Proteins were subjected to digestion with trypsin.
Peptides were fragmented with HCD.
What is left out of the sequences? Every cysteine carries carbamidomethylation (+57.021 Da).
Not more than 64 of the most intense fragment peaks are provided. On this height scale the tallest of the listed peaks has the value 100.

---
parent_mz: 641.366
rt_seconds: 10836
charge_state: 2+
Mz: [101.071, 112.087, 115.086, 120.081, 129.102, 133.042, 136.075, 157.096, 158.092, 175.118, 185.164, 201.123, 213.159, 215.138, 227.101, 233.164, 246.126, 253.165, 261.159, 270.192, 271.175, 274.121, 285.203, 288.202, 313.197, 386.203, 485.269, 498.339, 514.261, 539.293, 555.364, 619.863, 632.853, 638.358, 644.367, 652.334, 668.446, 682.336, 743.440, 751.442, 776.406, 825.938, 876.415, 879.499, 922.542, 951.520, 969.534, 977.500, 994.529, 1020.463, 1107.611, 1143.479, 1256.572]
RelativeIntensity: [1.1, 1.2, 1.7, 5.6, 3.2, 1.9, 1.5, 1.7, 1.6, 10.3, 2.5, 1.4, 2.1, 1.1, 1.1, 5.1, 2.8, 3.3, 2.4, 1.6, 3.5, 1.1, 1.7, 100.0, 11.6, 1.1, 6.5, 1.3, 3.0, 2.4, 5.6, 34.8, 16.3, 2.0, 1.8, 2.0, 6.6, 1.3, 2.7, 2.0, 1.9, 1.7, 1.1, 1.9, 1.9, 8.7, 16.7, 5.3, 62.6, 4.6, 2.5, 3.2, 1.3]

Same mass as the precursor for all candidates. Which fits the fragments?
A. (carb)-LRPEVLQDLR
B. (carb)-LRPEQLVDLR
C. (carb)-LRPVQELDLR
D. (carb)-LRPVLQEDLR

Best fit: A
Matched b and y fragment ions: 14 for A, 11 for B, 9 for C and 9 for D.

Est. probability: 99%
Assignments: 101.071: imm(Q) | 112.087: imm(R-17) | 129.102: a1 | 157.096: b1 | 158.092: y1-17 | 175.118: y1 | 185.164: int. VL-28 | 213.159: int. VL | 227.101: int. PE | 270.192: y2-18 | 271.175: y2-17 | 285.203: a2 | 288.202: y2 | 313.197: b2 | 386.203: y3-17 | 485.269: y8^2+ | 514.261: y4-17 | 539.293: b4 | 632.853: prec-17^2+ | 638.358: b5 | 644.367: y5 | 682.336: int. PEVLQD | 743.440: y6 | 751.442: b6 | 879.499: b7 | 951.520: y8-18 | 969.534: y8 | 977.500: b8-17 | 994.529: b8 | 1107.611: b9